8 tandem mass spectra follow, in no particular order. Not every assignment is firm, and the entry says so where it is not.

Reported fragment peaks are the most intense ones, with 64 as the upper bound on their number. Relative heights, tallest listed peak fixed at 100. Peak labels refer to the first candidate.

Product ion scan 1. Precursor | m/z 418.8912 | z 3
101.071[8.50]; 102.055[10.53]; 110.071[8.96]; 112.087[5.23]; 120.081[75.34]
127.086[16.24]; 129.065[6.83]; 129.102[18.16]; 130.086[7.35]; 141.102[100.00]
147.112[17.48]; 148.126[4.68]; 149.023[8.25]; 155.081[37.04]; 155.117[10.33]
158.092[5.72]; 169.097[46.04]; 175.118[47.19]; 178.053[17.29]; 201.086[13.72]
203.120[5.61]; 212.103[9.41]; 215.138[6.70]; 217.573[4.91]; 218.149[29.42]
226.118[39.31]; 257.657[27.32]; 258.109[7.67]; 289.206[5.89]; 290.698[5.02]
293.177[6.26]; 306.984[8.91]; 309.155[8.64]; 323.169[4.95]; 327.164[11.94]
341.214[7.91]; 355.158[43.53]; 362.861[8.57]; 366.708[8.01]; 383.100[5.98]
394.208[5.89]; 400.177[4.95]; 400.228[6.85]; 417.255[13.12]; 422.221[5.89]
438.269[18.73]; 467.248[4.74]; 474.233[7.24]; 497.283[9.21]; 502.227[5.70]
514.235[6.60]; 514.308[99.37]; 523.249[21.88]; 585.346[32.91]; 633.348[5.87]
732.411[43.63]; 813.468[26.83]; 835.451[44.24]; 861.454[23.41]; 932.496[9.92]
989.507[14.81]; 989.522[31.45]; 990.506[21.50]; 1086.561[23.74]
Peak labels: 101.07 -> int GA-CO, 102.06 -> imm E, 112.09 -> imm R-NH3, 120.08 -> imm F, 127.09 -> int PG-CO, 129.07 -> int GA, 141.10 -> a2, 155.08 -> int PG, 158.09 -> y1-NH3, 169.10 -> b2, 175.12 -> y1, 201.09 -> int AE, 212.10 -> int PN, 226.12 -> int APG, 257.66 -> y4²⁺, 258.11 -> int GAE, 293.18 -> y5²⁺, 323.17 -> b4, 355.16 -> int PGAE, 362.86 -> y10³⁺, 366.71 -> y6²⁺, 394.21 -> b5, 400.23 -> y3-NH3, 417.26 -> y3, 422.22 -> y7-H2O²⁺, 497.28 -> y4-NH3, 502.23 -> int PGAEF, 514.31 -> y4, 523.25 -> b6, 585.35 -> y5, 732.41 -> y6, 861.45 -> y7, 932.50 -> y8, 989.52 -> y9, 1086.56 -> y10
Proposed peptide: PAPGAEFAPNKR
Probability: 99%

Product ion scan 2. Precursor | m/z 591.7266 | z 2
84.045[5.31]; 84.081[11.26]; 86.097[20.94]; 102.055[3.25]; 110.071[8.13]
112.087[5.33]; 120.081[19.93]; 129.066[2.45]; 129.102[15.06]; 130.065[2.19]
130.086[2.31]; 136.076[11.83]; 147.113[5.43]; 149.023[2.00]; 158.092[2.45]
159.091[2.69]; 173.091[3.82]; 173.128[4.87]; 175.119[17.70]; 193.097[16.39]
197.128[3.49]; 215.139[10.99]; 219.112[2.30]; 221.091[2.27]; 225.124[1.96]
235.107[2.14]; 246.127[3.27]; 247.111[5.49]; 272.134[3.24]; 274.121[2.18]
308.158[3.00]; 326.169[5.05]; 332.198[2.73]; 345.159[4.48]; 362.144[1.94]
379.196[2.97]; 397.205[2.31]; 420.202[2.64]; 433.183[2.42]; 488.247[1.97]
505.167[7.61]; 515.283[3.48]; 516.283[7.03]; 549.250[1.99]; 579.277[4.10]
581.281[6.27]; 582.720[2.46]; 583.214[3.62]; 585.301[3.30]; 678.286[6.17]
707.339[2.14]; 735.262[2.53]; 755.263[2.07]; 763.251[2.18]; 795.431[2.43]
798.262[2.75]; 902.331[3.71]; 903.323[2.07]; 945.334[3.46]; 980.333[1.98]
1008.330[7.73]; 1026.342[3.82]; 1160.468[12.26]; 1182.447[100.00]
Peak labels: 84.05 -> imm E-H2O, 102.06 -> imm E, 112.09 -> imm R-NH3, 120.08 -> imm F, 136.08 -> imm Y, 158.09 -> y1-NH3, 175.12 -> y1, 193.10 -> a2, 221.09 -> b2, 272.13 -> y2-NH3, 420.20 -> y3, 505.17 -> b4, 549.25 -> y4, 582.72 -> parent-H2O²⁺, 583.21 -> parent-NH3²⁺, 678.29 -> y5, 735.26 -> a6, 763.25 -> b6, 798.26 -> y6-NH3, 945.33 -> y7-NH3, 1008.33 -> b8, 1182.45 -> parent
Proposed peptide: GYFDEEMNR with a sodium ion in place of a proton (+21.982 Da) (unlocalised)
Probability: 90%

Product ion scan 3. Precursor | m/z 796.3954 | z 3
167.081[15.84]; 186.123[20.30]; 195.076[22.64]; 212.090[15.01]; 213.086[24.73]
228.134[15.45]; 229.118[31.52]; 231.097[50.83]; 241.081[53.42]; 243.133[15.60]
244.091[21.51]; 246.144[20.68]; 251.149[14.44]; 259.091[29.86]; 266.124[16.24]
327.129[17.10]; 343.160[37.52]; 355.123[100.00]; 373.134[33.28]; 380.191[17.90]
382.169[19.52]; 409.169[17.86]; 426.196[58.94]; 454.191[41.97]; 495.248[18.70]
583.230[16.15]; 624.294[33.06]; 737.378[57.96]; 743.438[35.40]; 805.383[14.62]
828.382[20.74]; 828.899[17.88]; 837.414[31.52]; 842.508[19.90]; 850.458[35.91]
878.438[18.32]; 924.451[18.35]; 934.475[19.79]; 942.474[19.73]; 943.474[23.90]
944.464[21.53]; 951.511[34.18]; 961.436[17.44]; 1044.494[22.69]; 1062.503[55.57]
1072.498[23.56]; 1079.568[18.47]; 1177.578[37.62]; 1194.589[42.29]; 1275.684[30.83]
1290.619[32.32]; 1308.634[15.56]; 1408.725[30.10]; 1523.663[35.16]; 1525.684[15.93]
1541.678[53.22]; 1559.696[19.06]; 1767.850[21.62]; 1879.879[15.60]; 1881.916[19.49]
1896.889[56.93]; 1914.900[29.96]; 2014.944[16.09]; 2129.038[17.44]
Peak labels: 228.13 -> y2-H2O, 229.12 -> y2-NH3, 231.10 -> a2, 241.08 -> b2-H2O, 243.13 -> int EI, 244.09 -> int EN, 246.14 -> y2, 251.15 -> int IH, 259.09 -> b2, 266.12 -> int HQ, 343.16 -> y3-NH3, 355.12 -> b3-H2O, 373.13 -> b3, 380.19 -> int EIH, 426.20 -> b7²⁺, 454.19 -> b4-H2O, 583.23 -> b5-H2O, 624.29 -> y5, 737.38 -> y6, 850.46 -> y7, 934.48 -> y8-NH3, 951.51 -> y8, 961.44 -> b8-H2O, 1079.57 -> y9, 1177.58 -> y10-NH3, 1194.59 -> y10, 1408.73 -> y12, 1896.89 -> b16-H2O, 1914.90 -> b16
Proposed peptide: EENVEIHQTLDQTLLELNNL and a sodium ion in place of a proton (+21.982 Da), position not fixed by the fragments
Probability: 90%

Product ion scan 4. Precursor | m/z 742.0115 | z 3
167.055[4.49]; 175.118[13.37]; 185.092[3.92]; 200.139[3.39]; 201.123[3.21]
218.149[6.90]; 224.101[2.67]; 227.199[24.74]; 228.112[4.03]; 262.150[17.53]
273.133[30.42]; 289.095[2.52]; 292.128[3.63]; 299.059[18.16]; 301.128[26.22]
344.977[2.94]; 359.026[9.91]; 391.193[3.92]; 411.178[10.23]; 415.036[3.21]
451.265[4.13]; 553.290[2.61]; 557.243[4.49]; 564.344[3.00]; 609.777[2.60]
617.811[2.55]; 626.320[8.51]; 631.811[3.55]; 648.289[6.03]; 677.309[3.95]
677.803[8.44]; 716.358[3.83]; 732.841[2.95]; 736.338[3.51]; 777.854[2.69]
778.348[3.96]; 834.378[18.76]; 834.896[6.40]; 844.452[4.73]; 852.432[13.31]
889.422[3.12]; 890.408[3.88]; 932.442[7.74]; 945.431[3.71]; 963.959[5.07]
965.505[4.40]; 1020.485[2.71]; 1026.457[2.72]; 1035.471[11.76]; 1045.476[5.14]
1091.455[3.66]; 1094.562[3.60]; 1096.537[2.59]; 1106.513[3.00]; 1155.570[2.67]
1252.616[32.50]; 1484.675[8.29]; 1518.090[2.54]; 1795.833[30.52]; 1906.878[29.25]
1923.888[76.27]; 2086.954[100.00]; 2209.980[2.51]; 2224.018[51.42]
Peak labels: no ion series assigned
Proposed peptide: unidentified

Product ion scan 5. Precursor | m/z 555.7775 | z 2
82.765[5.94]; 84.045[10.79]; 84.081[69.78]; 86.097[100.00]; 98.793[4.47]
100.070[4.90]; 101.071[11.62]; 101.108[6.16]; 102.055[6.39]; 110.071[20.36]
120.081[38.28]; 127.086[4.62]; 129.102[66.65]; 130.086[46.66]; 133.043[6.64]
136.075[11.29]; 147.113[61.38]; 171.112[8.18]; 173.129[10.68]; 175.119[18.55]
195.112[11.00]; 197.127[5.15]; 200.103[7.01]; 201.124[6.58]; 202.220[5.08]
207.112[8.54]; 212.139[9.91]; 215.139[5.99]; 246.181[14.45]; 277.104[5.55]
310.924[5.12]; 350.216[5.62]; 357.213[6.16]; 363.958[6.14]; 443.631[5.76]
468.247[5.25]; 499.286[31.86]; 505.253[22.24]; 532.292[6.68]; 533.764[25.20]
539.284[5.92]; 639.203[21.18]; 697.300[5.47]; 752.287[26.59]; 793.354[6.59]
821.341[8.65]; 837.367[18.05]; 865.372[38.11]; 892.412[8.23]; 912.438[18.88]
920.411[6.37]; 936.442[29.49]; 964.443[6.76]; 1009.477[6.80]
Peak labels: 84.05 -> imm E-H2O, 84.08 -> imm K-NH3, 86.10 -> imm L/I, 101.11 -> imm K, 102.06 -> imm E, 129.10 -> y1-H2O, 130.09 -> y1-NH3, 133.04 -> imm C(cam), 147.11 -> y1, 171.11 -> a2, 246.18 -> y2, 505.25 -> y8²⁺, 639.20 -> b5, 752.29 -> b6, 865.37 -> b7, 912.44 -> y7, 936.44 -> a8, 964.44 -> b8
Proposed peptide: TPC(cam)EEILVK with a sodium ion in place of a proton (+21.982 Da); the site is not settled
Probability: 90%

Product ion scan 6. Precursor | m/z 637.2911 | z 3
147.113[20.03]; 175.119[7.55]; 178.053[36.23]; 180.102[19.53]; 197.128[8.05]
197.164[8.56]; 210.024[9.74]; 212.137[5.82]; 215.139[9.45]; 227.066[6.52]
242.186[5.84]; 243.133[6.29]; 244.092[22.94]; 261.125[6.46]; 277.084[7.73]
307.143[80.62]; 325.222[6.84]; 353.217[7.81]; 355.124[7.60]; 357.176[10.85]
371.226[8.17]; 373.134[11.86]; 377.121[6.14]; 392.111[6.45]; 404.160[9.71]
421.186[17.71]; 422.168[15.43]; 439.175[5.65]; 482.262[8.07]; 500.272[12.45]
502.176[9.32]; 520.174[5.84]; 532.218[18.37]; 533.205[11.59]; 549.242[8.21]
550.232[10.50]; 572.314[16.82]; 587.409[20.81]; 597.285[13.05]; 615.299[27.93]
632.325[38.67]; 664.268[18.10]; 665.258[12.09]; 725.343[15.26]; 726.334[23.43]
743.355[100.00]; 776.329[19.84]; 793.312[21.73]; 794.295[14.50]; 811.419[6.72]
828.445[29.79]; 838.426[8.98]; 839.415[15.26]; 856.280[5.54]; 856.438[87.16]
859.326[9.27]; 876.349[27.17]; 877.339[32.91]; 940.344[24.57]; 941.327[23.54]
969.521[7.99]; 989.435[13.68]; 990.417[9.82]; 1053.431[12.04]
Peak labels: 147.11 -> y1, 215.14 -> int LE-CO, 242.19 -> b2, 243.13 -> int LE, 244.09 -> int DQ, 261.13 -> int IM(ox), 277.08 -> int M(ox)E, 307.14 -> y2, 353.22 -> b3-H2O, 355.12 -> int EDQ-H2O, 357.18 -> int DQI, 371.23 -> b3, 373.13 -> int EDQ, 392.11 -> int M(ox)ED, 404.16 -> y3-NH3, 421.19 -> y3, 482.26 -> b4-H2O, 500.27 -> b4, 502.18 -> int EEDQ, 532.22 -> y4-NH3, 549.24 -> y4, 597.29 -> b5-H2O, 615.30 -> b5, 664.27 -> y5, 725.34 -> b6-H2O, 726.33 -> b6-NH3, 743.36 -> b6, 793.31 -> y6, 828.45 -> a7, 838.43 -> b7-H2O, 839.42 -> b7-NH3, 856.44 -> b7, 876.35 -> y7-CH4SO, 940.34 -> y7, 969.52 -> b8, 989.44 -> y8-CH4SO, 1053.43 -> y8
Proposed peptide: KLEEDQIIM(ox)EDQNC(cam)K with an M+1 precursor
Probability: 80%
Could also be: KLEEDQIIM(ox)EDQN(deam)C(cam)K (prob. 10%)

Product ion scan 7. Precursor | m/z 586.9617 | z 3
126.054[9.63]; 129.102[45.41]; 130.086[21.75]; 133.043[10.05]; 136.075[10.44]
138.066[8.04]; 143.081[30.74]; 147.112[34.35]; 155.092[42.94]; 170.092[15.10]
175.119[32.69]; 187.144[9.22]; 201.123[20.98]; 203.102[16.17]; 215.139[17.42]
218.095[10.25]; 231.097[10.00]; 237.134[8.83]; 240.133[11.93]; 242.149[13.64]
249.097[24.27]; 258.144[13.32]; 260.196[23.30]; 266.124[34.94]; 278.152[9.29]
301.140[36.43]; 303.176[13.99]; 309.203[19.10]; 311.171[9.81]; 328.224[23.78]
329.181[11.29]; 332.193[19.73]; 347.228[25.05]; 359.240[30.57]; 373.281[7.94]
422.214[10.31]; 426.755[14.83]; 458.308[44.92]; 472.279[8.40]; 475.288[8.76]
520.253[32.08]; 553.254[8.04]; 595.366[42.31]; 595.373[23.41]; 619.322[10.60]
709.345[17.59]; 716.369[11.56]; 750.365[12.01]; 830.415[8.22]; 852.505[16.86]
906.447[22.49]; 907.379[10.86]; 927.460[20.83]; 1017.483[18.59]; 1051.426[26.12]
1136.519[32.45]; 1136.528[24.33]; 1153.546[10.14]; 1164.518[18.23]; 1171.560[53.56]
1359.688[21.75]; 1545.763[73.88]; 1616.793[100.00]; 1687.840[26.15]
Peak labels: 143.08 -> b2, 175.12 -> y1, 240.13 -> int SGL-H2O, 258.14 -> int SGL, 359.24 -> y3, 426.76 -> y8²⁺, 458.31 -> y4, 595.37 -> y5, 852.51 -> y8, 907.38 -> b9, 1051.43 -> b11, 1136.52 -> a12, 1164.52 -> b12, 1359.69 -> y12, 1545.76 -> y14, 1616.79 -> y15, 1687.84 -> y16
Proposed peptide: AAAGELQEDSGLHVLAR, carrying a sodium ion in place of a proton (+21.982 Da) at an undetermined site
Probability: 90%

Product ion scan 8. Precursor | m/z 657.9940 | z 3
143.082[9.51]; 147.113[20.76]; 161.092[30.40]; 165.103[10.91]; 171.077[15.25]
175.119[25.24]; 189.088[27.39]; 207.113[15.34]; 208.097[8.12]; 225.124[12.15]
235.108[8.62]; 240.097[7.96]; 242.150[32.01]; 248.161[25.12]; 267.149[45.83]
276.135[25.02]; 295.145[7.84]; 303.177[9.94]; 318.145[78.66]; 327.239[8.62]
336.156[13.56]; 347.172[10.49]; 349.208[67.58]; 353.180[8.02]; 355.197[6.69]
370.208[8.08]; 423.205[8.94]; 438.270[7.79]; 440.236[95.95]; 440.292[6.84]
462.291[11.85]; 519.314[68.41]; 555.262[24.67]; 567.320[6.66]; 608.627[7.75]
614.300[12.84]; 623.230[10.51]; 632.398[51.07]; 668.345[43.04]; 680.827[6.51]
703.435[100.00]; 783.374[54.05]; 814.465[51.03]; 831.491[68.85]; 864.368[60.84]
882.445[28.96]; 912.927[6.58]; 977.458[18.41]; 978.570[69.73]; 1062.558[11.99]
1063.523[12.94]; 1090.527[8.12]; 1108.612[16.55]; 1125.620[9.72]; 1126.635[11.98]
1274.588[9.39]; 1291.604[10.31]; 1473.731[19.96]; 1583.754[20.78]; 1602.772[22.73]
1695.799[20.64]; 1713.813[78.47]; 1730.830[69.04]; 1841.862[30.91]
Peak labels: 175.12 -> y1, 225.12 -> b2-NH3, 242.15 -> b2, 303.18 -> y2, 353.18 -> b3-NH3, 370.21 -> b3, 423.21 -> y3-NH3, 440.24 -> y3, 555.26 -> y4, 668.35 -> y5, 680.83 -> y11²⁺, 783.37 -> y6, 864.37 -> b7, 882.45 -> y7, 977.46 -> b8, 1108.61 -> y9, 1473.73 -> y12, 1602.77 -> y13, 1713.81 -> y14-NH3, 1730.83 -> y14, 1841.86 -> y15-NH3
Proposed peptide: LQQELDDLLVDLDHQR with a sodium ion in place of a proton (+21.982 Da); the site is not settled
Probability: 90%

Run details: The sample under study is from Rattus norvegicus. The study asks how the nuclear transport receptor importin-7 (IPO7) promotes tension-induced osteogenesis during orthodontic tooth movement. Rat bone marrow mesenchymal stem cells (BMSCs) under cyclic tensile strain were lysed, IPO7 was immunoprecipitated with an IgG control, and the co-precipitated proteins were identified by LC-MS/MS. Protein cleavage by trypsin. The instrument was Q Exactive. Multiply charged fragments may be listed at their singly charged m/z, since the data were charge-deconvoluted.